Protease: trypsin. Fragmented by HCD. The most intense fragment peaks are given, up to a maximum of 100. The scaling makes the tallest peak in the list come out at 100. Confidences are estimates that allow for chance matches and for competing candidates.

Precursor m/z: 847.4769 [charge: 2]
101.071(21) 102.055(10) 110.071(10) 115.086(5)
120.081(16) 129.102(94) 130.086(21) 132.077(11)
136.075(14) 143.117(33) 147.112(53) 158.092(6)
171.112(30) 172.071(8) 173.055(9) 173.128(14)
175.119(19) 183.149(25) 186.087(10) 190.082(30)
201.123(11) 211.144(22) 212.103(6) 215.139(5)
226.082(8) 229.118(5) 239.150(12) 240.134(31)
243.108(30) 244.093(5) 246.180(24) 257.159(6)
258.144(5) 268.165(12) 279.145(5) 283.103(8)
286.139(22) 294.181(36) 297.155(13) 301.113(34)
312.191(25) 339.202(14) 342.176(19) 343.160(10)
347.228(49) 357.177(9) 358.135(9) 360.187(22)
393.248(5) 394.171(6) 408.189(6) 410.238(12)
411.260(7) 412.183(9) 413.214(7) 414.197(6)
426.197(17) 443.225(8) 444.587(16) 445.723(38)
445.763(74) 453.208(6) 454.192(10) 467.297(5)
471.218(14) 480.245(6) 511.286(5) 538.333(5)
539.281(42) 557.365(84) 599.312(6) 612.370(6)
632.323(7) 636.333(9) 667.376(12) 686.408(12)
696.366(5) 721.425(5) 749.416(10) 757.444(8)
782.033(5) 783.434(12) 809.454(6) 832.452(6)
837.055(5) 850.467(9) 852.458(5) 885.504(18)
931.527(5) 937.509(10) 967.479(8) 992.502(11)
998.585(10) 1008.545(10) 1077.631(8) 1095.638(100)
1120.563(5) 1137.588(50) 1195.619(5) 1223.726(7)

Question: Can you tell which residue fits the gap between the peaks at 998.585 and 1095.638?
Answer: The two peaks differ by 97.053; this matches proline (P), residue mass 97.053.

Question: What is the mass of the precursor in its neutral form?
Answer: Applying (m/z − 1.00728) × 2 yields 1692.939 Da.

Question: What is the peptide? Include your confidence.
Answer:
1) GLN[+0.9840]GQKPLGAAEPITVK 0.99

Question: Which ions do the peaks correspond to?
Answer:
* 101.071 = immonium Q
* 102.055 = immonium E
* 129.102 = y1-18
* 130.086 = y1-17
* 143.117 = a2
* 147.112 = y1
* 171.112 = b2
* 246.180 = y2
* 258.144 = a3
* 268.165 = int PLG
* 286.139 = b3
* 294.181 = int PIT-18
* 301.113 = int N[+0.9840]GQ
* 312.191 = int PIT
* 339.202 = int PLGA
* 343.160 = b4
* 347.228 = y3
* 410.238 = int PLGAA
* 411.260 = int PITV
* 414.197 = int LN[+0.9840]GQ
* 443.225 = a5
* 453.208 = b5-18
* 454.192 = b5-17
* 467.297 = int QKPL
* 471.218 = b5
* 539.281 = int PLGAAE
* 557.365 = y5
* 599.312 = b6
* 612.370 = y12^2
* 686.408 = y6
* 696.366 = b7
* 757.444 = y7
* 809.454 = b8
* 885.504 = y9
* 937.509 = b10
* 998.585 = y10
* 1008.545 = b11
* 1077.631 = y11-18
* 1095.638 = y11
* 1120.563 = b12-17
* 1137.588 = b12
* 1223.726 = y12

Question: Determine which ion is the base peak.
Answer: The peak at m/z 1095.638 belongs to y11, i.e. the last 11 residues (PLGAAEPITVK), charge 1+.

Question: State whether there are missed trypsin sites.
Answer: Missed sites: 0.

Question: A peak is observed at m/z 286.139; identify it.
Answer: m/z 286.139, ion b3, the first 3 residues (GLN), charge 1+.